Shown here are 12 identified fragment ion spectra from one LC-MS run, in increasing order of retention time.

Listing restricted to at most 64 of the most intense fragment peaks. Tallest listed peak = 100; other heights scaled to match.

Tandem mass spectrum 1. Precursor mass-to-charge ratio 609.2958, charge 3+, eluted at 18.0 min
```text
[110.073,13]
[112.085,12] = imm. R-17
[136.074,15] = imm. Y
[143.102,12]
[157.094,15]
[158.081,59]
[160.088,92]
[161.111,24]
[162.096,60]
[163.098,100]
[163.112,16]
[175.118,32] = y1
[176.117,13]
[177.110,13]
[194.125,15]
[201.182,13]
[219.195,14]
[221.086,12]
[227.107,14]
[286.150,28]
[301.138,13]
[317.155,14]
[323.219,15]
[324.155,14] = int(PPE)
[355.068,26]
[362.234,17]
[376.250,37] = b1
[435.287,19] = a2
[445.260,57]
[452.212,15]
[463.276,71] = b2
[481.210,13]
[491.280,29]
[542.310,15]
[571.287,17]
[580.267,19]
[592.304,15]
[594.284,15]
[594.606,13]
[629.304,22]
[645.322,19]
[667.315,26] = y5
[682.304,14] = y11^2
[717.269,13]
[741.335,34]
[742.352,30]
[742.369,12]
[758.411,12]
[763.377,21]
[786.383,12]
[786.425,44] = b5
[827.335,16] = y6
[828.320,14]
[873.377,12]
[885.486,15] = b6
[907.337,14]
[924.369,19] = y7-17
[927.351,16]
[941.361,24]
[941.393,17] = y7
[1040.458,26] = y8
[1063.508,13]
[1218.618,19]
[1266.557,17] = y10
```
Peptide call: (itraq8)-ASPPEVNC(cam)SQYNR
Posterior probability: 0.99
PTMs: an iTRAQ 8-plex tag on the N-terminus and carbamidomethylation on C8
Calculated mass: 1824.8732 Da
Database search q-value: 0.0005
Source protein: Double-headed protease inhibitor, submandibular gland (P08480)
Location: 1-13
Species: Felis catus
Observed mass: 1824.866 Da

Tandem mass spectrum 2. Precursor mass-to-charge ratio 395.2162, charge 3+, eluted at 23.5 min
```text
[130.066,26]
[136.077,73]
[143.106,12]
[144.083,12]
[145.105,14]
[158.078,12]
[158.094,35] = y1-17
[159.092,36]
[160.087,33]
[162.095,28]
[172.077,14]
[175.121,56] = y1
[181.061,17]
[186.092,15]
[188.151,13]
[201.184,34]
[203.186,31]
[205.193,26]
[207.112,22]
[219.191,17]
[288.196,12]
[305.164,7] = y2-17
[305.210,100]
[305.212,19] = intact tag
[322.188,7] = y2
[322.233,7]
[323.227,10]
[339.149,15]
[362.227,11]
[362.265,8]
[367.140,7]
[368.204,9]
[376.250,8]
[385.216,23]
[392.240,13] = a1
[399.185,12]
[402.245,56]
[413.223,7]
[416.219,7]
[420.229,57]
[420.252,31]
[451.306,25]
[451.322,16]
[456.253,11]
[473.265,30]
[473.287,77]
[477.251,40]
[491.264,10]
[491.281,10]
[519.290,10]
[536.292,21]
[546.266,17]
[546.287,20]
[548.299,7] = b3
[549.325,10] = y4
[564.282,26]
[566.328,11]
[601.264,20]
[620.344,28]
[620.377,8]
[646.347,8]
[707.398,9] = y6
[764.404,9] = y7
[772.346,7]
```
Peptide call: (itraq8)-DGASNIFR
Posterior probability: 0.90
PTMs: an iTRAQ 8-plex tag on the N-terminus
Calculated mass: 1182.6300 Da
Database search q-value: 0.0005
Source protein: PID domain-containing protein (NOS1AP, A0ABI7X937)
Location: 137-144
Species: Felis catus
Observed mass: 1182.627 Da

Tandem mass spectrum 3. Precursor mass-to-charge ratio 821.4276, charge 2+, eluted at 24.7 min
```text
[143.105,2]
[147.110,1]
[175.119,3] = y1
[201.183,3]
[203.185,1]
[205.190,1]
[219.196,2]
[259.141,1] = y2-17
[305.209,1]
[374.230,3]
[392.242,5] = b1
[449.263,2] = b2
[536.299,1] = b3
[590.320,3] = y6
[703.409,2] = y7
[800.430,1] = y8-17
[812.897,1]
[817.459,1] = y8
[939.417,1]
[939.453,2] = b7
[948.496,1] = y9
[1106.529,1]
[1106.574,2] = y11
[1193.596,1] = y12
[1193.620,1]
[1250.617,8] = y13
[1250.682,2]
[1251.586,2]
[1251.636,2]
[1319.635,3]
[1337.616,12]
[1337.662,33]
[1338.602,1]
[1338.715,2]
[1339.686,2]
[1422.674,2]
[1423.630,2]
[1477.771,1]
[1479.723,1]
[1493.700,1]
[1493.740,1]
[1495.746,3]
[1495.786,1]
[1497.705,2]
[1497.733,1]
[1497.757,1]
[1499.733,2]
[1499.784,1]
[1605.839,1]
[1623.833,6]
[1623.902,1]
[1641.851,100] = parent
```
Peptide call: (itraq8)-SGSGTMNLGGSLTR
Posterior probability: 0.90
PTMs: an iTRAQ 8-plex tag on the N-terminus
Calculated mass: 1640.8459 Da
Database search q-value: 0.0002
Source protein: F-actin-capping protein subunit beta (CAPZB, A0ABI7ZEQ1)
Location: 211-224
Species: Felis catus
Observed mass: 1640.841 Da

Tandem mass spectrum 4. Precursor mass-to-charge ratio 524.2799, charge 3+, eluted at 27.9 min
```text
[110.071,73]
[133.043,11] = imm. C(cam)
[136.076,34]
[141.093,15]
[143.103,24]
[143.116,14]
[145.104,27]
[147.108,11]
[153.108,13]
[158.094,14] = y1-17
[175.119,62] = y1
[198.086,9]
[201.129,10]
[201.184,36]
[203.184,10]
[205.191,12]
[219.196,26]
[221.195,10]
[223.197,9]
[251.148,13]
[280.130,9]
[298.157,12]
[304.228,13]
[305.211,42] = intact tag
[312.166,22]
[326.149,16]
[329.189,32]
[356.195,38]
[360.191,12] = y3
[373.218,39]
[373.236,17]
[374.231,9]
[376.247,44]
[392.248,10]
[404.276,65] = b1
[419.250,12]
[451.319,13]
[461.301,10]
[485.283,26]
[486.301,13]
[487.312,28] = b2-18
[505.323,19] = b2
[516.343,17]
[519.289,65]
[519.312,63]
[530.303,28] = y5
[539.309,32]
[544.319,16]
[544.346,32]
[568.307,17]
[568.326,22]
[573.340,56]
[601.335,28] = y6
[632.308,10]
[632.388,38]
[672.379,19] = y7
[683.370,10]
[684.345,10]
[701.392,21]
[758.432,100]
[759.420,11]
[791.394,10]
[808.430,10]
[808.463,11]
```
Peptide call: (itraq8)-VTFSC(cam)AAGLGQR
Posterior probability: 0.99
PTMs: an iTRAQ 8-plex tag on the N-terminus and carbamidomethylation on C5
Calculated mass: 1569.8240 Da
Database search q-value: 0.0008
Source protein: Dynactin subunit 1 (DCTN1, A0ABI7YC85)
Location: 1249-1260
Species: Felis catus
Observed mass: 1569.818 Da

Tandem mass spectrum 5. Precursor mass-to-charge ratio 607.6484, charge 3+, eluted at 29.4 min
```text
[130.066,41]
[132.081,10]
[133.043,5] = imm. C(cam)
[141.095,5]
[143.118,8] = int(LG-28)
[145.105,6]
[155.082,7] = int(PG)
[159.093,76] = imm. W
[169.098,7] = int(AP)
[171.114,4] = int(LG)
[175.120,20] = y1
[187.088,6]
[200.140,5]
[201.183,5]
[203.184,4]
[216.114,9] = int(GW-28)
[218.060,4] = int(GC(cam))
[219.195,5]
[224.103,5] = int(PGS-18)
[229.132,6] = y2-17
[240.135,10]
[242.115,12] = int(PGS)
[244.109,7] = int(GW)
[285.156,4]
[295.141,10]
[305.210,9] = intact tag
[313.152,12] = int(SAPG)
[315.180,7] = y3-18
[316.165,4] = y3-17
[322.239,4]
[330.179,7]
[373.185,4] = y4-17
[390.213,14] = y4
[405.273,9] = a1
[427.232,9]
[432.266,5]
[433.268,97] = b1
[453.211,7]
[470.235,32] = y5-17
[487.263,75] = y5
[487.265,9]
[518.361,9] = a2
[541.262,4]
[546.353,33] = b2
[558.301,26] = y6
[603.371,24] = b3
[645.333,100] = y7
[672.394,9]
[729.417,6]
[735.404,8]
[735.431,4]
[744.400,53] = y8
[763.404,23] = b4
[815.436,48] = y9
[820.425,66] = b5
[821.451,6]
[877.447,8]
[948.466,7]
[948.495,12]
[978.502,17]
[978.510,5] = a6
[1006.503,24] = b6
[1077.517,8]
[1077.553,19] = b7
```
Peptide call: (itraq8)-QLGC(cam)GWAVSAPGSAR
Posterior probability: 0.99
PTMs: an iTRAQ 8-plex tag on the N-terminus and carbamidomethylation on C4
Calculated mass: 1819.9306 Da
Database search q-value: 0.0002
Observed mass: 1819.923 Da

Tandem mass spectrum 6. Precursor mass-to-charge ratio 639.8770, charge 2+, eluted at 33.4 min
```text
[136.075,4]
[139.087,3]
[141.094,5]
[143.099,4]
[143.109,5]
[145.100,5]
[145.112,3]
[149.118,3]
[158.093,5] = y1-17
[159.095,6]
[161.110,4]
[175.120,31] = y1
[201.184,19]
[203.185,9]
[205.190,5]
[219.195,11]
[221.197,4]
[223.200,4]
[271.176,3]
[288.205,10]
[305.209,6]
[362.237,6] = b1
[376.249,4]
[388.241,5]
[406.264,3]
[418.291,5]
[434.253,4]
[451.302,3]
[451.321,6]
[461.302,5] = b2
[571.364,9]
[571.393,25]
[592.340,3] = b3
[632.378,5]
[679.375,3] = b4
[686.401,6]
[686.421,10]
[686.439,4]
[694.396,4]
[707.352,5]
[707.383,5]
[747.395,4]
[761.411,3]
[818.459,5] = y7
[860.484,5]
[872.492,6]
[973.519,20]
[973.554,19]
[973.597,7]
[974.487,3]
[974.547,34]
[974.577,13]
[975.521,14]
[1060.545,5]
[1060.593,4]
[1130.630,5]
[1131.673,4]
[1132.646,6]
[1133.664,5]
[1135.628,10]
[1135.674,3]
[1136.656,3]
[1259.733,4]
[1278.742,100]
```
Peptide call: (itraq8)-GVMSLVNVR
Posterior probability: 0.90
PTMs: an iTRAQ 8-plex tag on the N-terminus
Calculated mass: 1277.7432 Da
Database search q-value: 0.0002
Source protein: Ankyrin repeat and FYVE domain containing 1 (ANKFY1, A0ABI7XGR6)
Location: 177-185
Species: Felis catus
Observed mass: 1277.739 Da

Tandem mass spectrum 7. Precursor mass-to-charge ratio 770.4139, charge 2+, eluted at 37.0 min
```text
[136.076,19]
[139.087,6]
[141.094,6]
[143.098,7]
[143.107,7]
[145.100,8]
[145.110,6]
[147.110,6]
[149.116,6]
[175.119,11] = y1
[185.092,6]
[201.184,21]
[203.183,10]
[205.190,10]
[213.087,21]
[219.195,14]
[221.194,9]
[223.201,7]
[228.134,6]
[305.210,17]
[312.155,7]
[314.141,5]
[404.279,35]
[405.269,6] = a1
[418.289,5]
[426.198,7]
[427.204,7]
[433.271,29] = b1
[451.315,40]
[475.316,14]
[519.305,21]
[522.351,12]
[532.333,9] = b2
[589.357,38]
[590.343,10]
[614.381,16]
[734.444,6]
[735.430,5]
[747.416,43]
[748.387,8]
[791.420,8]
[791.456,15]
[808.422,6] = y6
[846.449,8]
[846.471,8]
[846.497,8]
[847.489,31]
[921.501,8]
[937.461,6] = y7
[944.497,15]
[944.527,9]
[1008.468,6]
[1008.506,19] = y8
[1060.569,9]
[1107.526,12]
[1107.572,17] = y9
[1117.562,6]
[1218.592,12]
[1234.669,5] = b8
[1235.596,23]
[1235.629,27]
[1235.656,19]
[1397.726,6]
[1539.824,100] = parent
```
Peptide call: (itraq8)-QVAEQFLNMR
Posterior probability: 0.90
PTMs: an iTRAQ 8-plex tag on the N-terminus
Calculated mass: 1538.8182 Da
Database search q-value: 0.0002
Source protein: Ubiquinol-cytochrome c reductase core protein 2 (UQCRC2, A0ABI7YQ76)
Location: 232-241
Species: Felis catus
Observed mass: 1538.813 Da

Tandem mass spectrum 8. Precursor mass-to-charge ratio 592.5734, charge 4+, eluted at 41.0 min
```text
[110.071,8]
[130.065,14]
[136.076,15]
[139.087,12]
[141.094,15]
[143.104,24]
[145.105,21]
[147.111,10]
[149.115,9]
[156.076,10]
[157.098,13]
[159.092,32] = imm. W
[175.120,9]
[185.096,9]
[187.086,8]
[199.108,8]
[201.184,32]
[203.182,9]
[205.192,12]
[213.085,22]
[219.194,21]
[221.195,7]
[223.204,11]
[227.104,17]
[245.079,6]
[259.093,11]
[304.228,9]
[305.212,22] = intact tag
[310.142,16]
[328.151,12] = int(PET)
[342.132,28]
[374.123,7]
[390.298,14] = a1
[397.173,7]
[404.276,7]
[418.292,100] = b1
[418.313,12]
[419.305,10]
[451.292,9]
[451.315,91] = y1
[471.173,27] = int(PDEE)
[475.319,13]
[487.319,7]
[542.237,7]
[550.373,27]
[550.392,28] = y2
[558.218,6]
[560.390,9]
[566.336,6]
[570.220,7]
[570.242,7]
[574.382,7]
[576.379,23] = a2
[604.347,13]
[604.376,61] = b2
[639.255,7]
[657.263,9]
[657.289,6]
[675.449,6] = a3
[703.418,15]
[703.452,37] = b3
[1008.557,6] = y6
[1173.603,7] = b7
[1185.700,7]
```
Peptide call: (itraq8)-LWVPDEEVSPETMVK(itraq8)
Posterior probability: 0.99
PTMs: an iTRAQ 8-plex tag on the N-terminus and an iTRAQ 8-plex tag on K15
Calculated mass: 2366.2653 Da
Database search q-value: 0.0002
Source protein: PDS5 cohesin associated factor B (PDS5B, A0ABI7ZZU5)
Location: 811-825
Species: Felis catus
Observed mass: 2366.264 Da

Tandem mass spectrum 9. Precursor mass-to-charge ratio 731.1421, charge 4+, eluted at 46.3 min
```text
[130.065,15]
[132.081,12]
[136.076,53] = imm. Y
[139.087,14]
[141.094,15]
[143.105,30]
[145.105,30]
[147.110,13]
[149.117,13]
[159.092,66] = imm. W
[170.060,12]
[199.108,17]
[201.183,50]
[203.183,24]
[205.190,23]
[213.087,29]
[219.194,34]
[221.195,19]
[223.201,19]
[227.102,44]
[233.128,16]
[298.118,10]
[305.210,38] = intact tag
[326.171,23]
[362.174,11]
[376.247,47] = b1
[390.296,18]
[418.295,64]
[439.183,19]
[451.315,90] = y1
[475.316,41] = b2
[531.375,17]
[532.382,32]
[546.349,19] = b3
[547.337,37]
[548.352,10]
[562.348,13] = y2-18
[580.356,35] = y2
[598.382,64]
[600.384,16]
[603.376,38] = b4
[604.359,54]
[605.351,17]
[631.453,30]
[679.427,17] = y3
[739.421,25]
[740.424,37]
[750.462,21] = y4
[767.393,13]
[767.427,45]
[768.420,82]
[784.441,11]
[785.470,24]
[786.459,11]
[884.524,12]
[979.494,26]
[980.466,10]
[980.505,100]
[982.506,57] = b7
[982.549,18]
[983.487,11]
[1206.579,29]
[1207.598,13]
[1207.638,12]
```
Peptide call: (itraq8)-AVAGYTDPYTGGSLSLWQAVEK(itraq8)
Posterior probability: 0.90
PTMs: an iTRAQ 8-plex tag on the N-terminus and an iTRAQ 8-plex tag on K22
Calculated mass: 2920.5432 Da
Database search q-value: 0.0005
Source protein: Epiplakin 1 (EPPK1, A0ABI7VST6)
Location: 1327-1348
Species: Felis catus
Observed mass: 2920.539 Da

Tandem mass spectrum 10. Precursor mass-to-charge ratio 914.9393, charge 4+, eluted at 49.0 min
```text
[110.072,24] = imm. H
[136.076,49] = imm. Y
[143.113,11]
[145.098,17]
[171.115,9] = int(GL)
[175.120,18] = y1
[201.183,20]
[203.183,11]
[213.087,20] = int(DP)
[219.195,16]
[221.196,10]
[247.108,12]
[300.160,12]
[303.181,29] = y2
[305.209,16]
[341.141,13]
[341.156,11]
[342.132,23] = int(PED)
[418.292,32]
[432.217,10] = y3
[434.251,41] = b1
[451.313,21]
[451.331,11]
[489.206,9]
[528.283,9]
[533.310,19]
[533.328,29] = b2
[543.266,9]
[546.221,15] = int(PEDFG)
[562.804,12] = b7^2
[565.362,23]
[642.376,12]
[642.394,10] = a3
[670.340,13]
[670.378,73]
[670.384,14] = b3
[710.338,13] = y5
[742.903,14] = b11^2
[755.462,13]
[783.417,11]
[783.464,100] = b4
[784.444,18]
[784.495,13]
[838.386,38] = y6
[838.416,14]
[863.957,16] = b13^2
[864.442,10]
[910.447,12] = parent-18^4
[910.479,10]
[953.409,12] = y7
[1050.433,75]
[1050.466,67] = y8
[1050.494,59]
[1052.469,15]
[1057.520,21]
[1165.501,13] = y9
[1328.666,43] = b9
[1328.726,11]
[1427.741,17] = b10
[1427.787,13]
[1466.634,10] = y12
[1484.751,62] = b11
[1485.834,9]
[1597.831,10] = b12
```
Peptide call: (itraq8)-EVHIPEDFGVGLEITSYTAEDPDQFMEQR
Posterior probability: 0.99
PTMs: an iTRAQ 8-plex tag on the N-terminus
Calculated mass: 3655.7295 Da
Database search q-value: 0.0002
Source protein: Cadherin-1 (CDH1, A0ABI7W4I5)
Location: 469-497
Species: Felis catus
Observed mass: 3655.728 Da

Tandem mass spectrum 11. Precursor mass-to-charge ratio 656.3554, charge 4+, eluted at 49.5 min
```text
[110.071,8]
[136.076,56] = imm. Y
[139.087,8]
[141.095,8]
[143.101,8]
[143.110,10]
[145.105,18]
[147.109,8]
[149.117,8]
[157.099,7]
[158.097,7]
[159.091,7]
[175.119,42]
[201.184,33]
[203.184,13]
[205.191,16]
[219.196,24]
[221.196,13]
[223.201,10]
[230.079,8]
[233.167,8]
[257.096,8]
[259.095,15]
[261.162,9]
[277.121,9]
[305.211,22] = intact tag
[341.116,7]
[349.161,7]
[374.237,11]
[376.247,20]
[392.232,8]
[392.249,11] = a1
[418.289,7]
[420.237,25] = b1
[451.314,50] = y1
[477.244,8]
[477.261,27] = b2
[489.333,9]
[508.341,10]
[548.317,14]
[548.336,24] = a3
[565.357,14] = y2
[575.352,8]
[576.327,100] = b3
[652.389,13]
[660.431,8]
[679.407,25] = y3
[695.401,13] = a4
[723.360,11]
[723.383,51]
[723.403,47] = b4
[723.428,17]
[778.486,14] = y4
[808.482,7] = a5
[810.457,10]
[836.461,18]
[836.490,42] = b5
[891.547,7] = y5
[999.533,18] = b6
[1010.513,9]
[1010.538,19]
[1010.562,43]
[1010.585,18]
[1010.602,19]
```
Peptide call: (itraq8)-DGVFLYFEDNAGVIVNNK(itraq8)
Posterior probability: 0.99
PTMs: an iTRAQ 8-plex tag on the N-terminus and an iTRAQ 8-plex tag on K18
Calculated mass: 2621.3951 Da
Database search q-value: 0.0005
Source protein: Large ribosomal subunit protein uL14 (RPL23, A0ABI8AEE6)
Location: 125-142
Species: Felis catus
Observed mass: 2621.392 Da

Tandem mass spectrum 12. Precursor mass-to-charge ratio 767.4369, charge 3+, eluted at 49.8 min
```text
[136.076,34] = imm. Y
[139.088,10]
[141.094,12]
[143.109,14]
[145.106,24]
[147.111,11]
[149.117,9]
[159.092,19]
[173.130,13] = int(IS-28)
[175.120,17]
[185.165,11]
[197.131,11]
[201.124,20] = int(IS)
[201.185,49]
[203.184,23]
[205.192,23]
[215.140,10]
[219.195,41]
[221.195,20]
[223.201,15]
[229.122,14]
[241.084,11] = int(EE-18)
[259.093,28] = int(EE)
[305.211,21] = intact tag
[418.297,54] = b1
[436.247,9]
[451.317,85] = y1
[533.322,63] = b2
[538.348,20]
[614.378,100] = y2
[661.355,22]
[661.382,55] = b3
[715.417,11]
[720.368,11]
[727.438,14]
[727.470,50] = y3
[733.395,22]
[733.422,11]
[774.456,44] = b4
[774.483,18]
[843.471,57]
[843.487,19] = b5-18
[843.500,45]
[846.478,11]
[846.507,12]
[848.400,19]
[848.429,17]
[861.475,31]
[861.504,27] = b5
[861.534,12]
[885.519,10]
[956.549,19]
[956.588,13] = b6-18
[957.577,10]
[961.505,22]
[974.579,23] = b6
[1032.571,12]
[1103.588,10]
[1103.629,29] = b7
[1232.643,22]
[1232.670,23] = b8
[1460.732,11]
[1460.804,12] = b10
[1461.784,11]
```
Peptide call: (itraq8)-IDQISIEELDIIYK(itraq8)
Posterior probability: 0.90
PTMs: an iTRAQ 8-plex tag on the N-terminus and an iTRAQ 8-plex tag on K14
Calculated mass: 2299.3136 Da
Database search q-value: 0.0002
Source protein: Developmentally regulated GTP binding protein 1 (DRG1, A0ABI8AM41)
Location: 250-263
Species: Felis catus
Observed mass: 2299.289 Da

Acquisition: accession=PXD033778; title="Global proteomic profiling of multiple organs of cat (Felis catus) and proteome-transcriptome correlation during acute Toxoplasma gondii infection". organism=Felis catus. Conditions of this sample: time: 7 days post-infection. The peptides result from digestion with trypsin. Acquisition instrument: TripleTOF 5600.